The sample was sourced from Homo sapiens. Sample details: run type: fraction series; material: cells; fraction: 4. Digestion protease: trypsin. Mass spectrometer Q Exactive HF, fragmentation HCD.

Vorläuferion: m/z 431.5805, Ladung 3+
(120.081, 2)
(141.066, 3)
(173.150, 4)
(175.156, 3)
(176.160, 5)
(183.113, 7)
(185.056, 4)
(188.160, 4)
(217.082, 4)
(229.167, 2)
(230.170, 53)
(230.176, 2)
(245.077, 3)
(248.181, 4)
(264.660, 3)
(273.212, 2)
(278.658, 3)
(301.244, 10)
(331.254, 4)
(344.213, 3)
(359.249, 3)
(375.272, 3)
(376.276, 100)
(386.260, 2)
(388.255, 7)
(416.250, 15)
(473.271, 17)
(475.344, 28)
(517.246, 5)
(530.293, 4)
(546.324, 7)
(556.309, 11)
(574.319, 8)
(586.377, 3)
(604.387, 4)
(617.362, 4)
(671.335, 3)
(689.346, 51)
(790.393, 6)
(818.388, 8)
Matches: {"(tmt)-WGTDEVK(tmt)": "firm"}
Mods: a TMT 6/10/11-plex tag on the N-terminus and a TMT 6/10/11-plex tag on K7; Chemical formula: C53[13C]8H95N11[15N]2O17; Theoretical neutral mass: 1291.7178 Da; Mass error: +1.4 ppm; Source protein: Annexin A4 (ANXA4, P09525); Residues: 186-192; Organism: Homo sapiens; Measured neutral mass: 1291.720 Da; Order not fixed by the main ion series: none
Ion assignments: y1 376.28, y2 475.34, y3 604.39, b1 416.25, b2 473.27, b3 574.32, b4 689.35, b5 818.39, y1-NH3 359.25, y3-H2O 586.38, b3-H2O 556.31, b4-H2O 671.34, a1 388.26, a3 546.32, a5 790.39, int. TD 217.08, int. DE 245.08, tag ion 230.17